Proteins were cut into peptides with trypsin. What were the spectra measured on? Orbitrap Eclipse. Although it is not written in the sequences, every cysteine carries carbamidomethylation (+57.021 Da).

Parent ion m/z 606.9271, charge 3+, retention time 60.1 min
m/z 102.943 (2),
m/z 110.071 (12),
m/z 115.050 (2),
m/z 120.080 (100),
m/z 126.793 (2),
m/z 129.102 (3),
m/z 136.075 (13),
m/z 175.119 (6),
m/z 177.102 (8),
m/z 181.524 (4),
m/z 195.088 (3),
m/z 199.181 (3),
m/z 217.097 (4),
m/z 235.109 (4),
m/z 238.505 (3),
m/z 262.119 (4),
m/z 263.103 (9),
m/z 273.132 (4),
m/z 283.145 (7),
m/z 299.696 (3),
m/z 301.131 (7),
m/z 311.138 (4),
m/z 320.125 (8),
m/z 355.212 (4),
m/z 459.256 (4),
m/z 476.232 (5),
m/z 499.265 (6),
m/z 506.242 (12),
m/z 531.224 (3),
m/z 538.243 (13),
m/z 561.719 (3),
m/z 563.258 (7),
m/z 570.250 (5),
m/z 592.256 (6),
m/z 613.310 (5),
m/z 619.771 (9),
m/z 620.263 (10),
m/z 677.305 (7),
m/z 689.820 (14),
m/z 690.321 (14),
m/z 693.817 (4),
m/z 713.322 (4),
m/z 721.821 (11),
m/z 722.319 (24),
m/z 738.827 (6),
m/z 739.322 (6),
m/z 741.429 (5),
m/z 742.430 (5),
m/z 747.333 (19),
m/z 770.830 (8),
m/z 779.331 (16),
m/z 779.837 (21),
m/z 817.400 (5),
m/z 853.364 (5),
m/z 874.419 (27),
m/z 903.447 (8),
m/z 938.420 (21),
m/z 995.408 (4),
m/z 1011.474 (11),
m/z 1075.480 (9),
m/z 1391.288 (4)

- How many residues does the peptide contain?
  17 residues in total.

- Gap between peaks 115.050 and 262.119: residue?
  The distance between the peaks is 147.069, which fits the residue mass of phenylalanine (F), 147.068.

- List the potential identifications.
  GGFDGFYHGGFNSGPM(+15.99)R, 0.99

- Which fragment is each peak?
  110.07: Imm-H | 115.05: b_2 | 120.08: Imm-F | 136.08: Imm-Y | 175.12: y_1 | 195.09: internal HG | 235.11: internal FD-CO | 262.12: b_3 | 263.10: internal FD | 273.13: y_5-H2O 2+ | 283.15: internal FY-CO | 301.13: internal YH | 311.14: internal FY | 320.13: internal GFD | 355.21: y_3-CH4SO | 476.23: y_4 | 499.27: y_5-CH4SO | 506.24: y_10-CH4SO 2+ | 538.24: y_10 2+ | 563.26: y_5 | 613.31: y_6-CH4SO | 619.77: y_11 2+ | 677.31: y_6 | 689.82: y_13-CH4SO 2+ | 690.32: y_13-CH4SO 2+ isotope | 721.82: y_13 2+ | 747.33: y_14-CH4SO 2+ | 770.83: y_14-NH3 2+ | 779.33: y_14 2+ | 779.84: y_14 2+ isotope | 817.40: y_8-CH4SO | 874.42: y_9-CH4SO | 938.42: y_9 | 995.41: b_10 | 1011.47: y_10-CH4SO | 1075.48: y_10

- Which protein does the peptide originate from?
  RNA recognition motif-containing protein (TGME49_236540, S8EZK4), residues 258 to 274.

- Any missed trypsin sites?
  No missed cleavages.